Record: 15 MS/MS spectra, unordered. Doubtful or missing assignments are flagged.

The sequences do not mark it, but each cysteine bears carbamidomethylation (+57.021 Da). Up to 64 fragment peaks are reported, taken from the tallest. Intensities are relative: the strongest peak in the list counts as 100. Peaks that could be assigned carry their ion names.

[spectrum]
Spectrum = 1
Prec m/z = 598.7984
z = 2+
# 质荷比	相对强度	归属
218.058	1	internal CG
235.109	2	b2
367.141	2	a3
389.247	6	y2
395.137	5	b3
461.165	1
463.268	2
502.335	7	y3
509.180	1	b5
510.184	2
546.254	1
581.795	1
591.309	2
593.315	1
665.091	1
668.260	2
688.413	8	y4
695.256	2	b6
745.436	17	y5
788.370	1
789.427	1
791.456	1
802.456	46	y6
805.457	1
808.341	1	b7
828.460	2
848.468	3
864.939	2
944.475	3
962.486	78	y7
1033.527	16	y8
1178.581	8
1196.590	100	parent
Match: YACGGWLK[hydroxyisobutyryl]R
Estimated probability: 0.90

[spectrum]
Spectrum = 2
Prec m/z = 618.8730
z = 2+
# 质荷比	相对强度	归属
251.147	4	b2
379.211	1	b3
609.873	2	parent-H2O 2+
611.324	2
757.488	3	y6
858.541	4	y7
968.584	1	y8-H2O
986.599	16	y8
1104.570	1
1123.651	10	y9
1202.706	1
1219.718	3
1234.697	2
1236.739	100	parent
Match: IHQTGLK[hydroxyisobutyryl]VVR
Estimated probability: 0.35

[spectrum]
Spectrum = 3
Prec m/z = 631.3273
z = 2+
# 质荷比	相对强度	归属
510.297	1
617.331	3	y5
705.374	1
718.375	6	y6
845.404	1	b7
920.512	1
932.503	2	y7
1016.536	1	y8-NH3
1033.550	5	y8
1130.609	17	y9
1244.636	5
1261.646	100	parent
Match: MPTK[hydroxyisobutyryl]TAEELR
Estimated probability: 0.90

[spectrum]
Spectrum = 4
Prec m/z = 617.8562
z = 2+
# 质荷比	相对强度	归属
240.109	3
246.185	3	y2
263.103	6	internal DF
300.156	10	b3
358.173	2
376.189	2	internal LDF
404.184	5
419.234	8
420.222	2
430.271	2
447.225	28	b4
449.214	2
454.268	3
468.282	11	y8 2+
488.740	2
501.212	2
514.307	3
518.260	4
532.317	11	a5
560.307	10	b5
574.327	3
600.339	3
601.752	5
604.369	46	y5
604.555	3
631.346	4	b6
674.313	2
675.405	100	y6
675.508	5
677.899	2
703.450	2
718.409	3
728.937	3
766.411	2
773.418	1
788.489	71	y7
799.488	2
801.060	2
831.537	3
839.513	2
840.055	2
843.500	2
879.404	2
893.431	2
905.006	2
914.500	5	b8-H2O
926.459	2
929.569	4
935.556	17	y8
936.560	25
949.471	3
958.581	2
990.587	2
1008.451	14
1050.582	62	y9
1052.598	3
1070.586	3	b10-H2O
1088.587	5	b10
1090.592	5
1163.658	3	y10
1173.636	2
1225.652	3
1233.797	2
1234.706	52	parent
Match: ALDFIASK[hydroxyisobutyryl]GVK
Estimated probability: 0.90

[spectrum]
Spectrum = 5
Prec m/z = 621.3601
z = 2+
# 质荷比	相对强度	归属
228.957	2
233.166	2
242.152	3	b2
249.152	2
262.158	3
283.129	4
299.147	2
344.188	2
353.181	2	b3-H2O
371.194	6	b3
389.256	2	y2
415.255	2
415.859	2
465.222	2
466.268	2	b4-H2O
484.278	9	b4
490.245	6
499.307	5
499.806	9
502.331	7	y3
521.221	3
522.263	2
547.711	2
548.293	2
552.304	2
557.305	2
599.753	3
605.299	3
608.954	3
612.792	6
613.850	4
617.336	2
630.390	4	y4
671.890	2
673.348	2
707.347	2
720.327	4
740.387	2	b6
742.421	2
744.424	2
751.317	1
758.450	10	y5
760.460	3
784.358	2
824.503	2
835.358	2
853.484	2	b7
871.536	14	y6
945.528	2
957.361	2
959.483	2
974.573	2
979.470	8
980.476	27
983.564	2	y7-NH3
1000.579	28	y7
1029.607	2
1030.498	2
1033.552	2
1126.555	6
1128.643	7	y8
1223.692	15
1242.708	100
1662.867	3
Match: LQELQQLK[hydroxyisobutyryl]R
Estimated probability: 0.90

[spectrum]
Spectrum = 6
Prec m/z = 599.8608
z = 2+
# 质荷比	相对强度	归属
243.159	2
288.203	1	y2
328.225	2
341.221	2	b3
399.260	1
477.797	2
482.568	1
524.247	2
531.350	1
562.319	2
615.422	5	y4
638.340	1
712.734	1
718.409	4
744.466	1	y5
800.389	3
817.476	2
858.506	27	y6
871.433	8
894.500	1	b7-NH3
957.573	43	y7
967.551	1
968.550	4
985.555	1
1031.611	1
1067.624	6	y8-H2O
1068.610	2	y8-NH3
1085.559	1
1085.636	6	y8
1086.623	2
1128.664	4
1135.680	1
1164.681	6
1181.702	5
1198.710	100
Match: IQVNEK[hydroxyisobutyryl]LLR
Estimated probability: 0.90

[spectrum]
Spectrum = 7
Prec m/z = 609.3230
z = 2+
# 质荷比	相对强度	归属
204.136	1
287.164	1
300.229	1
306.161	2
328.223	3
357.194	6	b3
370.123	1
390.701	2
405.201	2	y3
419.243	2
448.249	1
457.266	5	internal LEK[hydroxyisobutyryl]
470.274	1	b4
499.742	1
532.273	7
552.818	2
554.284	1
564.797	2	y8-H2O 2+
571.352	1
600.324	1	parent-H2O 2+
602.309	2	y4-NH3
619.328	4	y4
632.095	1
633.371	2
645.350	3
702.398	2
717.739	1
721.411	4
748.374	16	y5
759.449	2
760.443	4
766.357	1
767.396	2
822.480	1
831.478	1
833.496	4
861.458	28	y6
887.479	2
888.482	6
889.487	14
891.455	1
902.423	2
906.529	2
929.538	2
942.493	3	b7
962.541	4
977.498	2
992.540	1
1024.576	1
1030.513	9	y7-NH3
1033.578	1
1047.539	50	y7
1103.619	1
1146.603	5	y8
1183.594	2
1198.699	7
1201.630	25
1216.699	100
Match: AVWLEK[hydroxyisobutyryl]EEK
Estimated probability: 0.90

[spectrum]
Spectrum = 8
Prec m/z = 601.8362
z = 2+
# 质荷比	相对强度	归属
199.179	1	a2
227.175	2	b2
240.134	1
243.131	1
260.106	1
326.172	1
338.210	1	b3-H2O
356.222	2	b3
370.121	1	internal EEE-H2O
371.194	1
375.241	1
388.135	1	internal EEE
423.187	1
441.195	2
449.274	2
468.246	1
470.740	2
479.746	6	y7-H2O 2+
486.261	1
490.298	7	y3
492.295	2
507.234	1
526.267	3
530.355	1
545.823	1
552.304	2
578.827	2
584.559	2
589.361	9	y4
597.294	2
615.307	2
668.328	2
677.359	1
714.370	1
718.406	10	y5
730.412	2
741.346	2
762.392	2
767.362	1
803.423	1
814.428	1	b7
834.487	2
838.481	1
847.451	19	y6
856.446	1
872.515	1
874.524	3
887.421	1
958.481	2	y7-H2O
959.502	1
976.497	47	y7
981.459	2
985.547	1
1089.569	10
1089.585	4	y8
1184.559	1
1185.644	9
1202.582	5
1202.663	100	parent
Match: LLEEEVTK[hydroxyisobutyryl]R
Estimated probability: 0.90

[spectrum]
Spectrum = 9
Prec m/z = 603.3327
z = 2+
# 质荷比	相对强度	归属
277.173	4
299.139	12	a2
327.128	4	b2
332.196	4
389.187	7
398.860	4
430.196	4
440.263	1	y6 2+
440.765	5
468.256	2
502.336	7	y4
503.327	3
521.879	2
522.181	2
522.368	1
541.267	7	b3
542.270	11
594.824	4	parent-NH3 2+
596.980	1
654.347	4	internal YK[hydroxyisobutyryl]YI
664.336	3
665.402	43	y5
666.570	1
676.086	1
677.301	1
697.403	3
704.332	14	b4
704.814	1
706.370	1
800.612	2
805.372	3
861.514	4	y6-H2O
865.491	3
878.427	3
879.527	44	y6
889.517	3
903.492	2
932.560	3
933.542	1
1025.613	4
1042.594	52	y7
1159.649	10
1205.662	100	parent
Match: YYK[hydroxyisobutyryl]YILTR
Estimated probability: 0.90

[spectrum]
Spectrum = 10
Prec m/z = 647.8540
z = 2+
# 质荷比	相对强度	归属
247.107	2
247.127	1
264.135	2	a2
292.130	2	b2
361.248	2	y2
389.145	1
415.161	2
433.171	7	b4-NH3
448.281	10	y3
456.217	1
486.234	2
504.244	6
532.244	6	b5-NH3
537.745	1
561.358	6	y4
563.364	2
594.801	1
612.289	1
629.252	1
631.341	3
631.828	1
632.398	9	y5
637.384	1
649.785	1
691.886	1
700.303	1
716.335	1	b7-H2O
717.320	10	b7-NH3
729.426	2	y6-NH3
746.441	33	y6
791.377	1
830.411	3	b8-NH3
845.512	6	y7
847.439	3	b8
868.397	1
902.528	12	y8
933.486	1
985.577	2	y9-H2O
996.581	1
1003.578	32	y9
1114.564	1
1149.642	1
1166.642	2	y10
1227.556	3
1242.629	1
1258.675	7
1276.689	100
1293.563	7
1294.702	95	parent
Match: QYTGVNAISK[hydroxyisobutyryl]K
Estimated probability: 0.90

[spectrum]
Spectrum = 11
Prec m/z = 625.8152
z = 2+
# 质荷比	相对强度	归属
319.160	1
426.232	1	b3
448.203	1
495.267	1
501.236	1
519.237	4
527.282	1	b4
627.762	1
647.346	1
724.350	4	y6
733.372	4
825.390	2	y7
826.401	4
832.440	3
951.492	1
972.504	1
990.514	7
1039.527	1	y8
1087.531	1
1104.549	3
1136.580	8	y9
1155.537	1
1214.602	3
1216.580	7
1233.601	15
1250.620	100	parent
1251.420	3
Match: NPK[hydroxyisobutyryl]TGVYEEK
Estimated probability: 0.40

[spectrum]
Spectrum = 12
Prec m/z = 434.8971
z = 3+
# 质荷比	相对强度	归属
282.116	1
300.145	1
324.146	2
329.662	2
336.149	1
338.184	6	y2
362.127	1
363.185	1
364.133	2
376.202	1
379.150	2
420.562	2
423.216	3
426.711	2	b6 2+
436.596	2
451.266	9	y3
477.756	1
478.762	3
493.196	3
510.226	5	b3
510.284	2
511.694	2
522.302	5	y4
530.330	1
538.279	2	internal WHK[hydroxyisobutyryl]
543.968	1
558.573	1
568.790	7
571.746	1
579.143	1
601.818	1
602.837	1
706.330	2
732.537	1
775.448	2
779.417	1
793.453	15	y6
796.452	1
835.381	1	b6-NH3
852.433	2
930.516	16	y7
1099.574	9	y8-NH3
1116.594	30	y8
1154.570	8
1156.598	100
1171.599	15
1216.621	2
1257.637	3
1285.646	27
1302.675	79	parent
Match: WWHK[hydroxyisobutyryl]GALYR
Estimated probability: 0.85

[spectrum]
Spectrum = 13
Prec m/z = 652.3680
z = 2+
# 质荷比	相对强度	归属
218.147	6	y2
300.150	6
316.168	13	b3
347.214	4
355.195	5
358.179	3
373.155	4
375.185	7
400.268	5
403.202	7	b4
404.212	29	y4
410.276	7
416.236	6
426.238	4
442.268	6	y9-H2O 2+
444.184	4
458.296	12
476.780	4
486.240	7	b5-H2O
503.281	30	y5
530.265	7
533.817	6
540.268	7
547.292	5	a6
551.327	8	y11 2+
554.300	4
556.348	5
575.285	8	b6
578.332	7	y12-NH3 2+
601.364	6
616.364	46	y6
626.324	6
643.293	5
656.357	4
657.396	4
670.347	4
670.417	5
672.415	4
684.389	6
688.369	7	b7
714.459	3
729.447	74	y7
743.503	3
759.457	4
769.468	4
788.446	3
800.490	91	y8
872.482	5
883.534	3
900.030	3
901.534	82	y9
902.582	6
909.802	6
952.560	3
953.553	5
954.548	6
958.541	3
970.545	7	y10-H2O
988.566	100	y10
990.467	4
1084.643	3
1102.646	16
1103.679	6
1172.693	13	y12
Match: MALSTAILVGEAK
Estimated probability: 0.99

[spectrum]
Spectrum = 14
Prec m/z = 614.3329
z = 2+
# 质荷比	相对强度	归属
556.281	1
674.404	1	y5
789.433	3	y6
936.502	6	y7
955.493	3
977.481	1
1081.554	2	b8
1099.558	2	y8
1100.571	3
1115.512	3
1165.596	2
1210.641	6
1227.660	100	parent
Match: KYFDEK[hydroxyisobutyryl]IAK
Estimated probability: 0.35

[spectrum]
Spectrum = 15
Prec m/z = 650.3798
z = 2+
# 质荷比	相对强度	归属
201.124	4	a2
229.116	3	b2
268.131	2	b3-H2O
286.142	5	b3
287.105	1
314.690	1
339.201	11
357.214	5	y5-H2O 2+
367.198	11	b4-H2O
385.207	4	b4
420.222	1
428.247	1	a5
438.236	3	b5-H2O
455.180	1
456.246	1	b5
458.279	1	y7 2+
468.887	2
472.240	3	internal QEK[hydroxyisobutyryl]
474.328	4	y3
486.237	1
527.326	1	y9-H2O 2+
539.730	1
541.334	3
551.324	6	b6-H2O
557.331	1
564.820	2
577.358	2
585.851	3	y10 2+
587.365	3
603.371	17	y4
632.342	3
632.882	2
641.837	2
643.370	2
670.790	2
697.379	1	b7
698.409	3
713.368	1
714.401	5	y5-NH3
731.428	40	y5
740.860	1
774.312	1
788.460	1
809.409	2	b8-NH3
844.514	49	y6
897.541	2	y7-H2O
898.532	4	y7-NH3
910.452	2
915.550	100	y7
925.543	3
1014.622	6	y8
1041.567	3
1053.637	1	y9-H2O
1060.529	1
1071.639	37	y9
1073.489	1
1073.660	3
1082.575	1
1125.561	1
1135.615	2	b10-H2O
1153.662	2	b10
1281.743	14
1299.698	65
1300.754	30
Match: EVGVALQEK[hydroxyisobutyryl]LK
Estimated probability: 0.90

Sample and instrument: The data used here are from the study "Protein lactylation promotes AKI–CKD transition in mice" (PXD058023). Species sampled: Mus musculus. Protease used: trypsin. MS/MS acquired on timsTOF Pro. Fragments with a clear isotope pattern were recalculated as singly charged ions.